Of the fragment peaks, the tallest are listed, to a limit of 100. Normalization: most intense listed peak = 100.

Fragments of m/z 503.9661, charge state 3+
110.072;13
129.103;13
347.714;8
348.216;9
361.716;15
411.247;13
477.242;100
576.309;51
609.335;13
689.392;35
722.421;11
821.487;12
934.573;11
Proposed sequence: KTIHEIVLVGGSTR (90%)
PTMs: none
Molecular formula: C66H116N20O20
Mass error: +5.9 ppm
Intensity explained: 90%
From protein: Heat shock cognate 70 kDa protein 2 (hspE-1, Q557E0)
Protein's organism: Dictyostelium discoideum
Stretches of unproven order: K1-E5, G10-R14
Annotation: y5 (477.242), y6 (576.309), y7 (689.392), b6^2 (361.716), b7^2 (411.247), H immonium (110.072), b5 (609.335), b7 (821.487), b8 (934.573), b6 (722.421)

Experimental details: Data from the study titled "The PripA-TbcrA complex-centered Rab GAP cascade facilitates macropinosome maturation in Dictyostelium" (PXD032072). Species sampled: Dictyostelium discoideum. The sample was digested using trypsin. Mass spectrometer: Q Exactive. Fragmentation method: HCD.